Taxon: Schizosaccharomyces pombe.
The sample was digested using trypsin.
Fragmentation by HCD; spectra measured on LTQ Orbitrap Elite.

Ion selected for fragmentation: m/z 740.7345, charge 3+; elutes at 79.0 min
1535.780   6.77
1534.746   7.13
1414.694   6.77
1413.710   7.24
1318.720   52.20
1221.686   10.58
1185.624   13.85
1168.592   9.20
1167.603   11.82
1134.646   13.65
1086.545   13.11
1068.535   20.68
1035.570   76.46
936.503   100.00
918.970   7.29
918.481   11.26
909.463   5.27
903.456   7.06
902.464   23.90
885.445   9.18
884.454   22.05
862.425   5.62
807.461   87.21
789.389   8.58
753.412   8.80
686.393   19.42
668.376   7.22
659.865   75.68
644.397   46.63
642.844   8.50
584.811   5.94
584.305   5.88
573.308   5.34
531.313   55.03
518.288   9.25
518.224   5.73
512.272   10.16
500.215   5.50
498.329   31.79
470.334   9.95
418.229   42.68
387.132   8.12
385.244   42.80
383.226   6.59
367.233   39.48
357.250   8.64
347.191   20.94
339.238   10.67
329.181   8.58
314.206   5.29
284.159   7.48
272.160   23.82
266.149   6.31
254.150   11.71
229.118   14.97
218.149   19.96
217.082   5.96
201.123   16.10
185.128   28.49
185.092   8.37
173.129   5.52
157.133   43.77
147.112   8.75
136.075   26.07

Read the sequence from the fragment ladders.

The precursor appears at m/z 740.7345 with charge 3+; its neutral mass is 2219.182 Da.

y ladder, read from the C-terminal end, beginning with water plus a proton (19.018):
y1 147.112: +128.094 = K
y2 218.149: +71.037 = A
y3 347.191: +129.042 = E
y4 418.229: +71.038 = A
y5 531.313: +113.084 = L/I
y6 644.397: +113.084 = L/I
y7 807.461: +163.064 = Y
y8 936.503: +129.042 = E
y9 1035.570: +99.067 = V
y10 1134.646: +99.076 = V
y12 1318.720: +184.074 = a gap, perhaps P + S
Difference between MH+ and the last y ion: 901.47 = a gap, left open

b ions, from the N-terminus, starting at a proton (1.007):
b2 185.128: +184.121 = a gap, perhaps A + L/I
b3 272.160: +87.032 = S
b4 385.244: +113.084 = L/I
b5 498.329: +113.085 = L/I
b7 686.393: +188.064 = a gap, perhaps G + M, or S + T
b9 902.464: +216.071 = a gap, perhaps D + T, or E + S
b11 1086.545: +184.081 = a gap, perhaps P + S
b12 1185.624: +99.079 = V

What the steps support is (184.121 Da)SLL(188.064 Da)(216.071 Da)(184.081 Da)VVEYLLAEAK; they leave the rest open. Any L could be I.

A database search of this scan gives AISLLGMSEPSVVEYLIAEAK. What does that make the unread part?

- AI: calculated 184.121, observed 184.121
- GM: calculated 188.062, observed 188.064
- SE: calculated 216.075, observed 216.071
- PS: calculated 184.085, observed 184.081
Total: 2219.176 Da calculated, 2219.182 Da from the precursor.

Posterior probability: 99%
Identified fragments:
  936.503 y8
  807.461 y7
  1035.570 y9
  659.865 y12++
  531.313 y5
  1318.720 y12
  644.397 y6
  157.133 a2
  385.244 b4
  418.229 y4
  367.233 b4-H2O
  498.329 b5
  185.128 b2
  136.075 imm Y
  902.464 b9
  272.160 b3
  884.454 b9-H2O
  347.191 y3
  1068.535 b11-H2O
  218.149 y2
  686.393 b7
  201.123 y2-NH3
  229.118 int. VE
  1185.624 b12
  1134.646 y10
  1086.545 b11
  1167.603 b12-H2O
  254.150 b3-H2O
  918.481 y17++
  512.272 int. PSVVE
  470.334 a5
  518.288 y9++
  147.112 y1
  357.250 a4
  329.181 y3-H2O
  185.092 int. PS
  284.159 int. PSV
  668.376 b7-H2O
  383.226 int. PSVV
  266.149 int. PSV-H2O
  217.082 int. SE
  314.206 int. ISL
  909.463 y17-H2O++